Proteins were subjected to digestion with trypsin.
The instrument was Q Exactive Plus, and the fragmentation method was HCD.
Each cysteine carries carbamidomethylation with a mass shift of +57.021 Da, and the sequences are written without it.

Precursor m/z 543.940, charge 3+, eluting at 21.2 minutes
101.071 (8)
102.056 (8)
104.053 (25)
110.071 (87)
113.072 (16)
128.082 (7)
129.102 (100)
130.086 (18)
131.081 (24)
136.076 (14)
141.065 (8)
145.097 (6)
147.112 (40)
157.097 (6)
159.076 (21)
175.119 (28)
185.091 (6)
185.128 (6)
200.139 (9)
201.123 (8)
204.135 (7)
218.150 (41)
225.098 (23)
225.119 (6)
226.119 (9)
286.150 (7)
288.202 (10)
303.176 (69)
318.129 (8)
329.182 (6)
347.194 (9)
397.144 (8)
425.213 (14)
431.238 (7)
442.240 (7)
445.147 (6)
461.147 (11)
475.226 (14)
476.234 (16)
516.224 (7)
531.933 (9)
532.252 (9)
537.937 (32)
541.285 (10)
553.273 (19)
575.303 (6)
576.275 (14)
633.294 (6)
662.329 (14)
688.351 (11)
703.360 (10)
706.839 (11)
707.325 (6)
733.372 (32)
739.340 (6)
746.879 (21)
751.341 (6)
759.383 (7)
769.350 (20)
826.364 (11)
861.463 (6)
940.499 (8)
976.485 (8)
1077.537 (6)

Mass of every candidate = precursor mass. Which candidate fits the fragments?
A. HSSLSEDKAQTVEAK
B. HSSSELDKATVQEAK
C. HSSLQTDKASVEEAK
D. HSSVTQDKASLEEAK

It is C, HSSLQTDKASVEEAK. The matched b and y ions number 8 for A, 7 for B, 18 for C and 8 for D.

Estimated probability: 0.99
Peak identities: 147.112 (y1) | 218.150 (y2) | 347.194 (y3) | 476.234 (y4) | 575.303 (y5) | 662.329 (y6) | 733.372 (y7) | 861.463 (y8) | 431.238 (y8++) | 976.485 (y9) | 1077.537 (y10) | 703.360 (y13++) | 746.879 (y14++) | 225.098 (b2) | 425.213 (b4) | 553.273 (b5) | 769.350 (b7) | 706.839 (b13++) | 129.102 (y1-H2O) | 130.086 (y1-NH3) | 200.139 (y2-H2O) | 201.123 (y2-NH3) | 329.182 (y3-H2O) | 751.341 (b7-H2O) | 537.937 (precursor-H2O+++) | 131.081 (internal AS-CO) | 141.065 (internal AS-H2O) | 159.076 (internal AS) | 101.071 (imm(Q)) | 102.056 (imm(E)) | 110.071 (imm(H))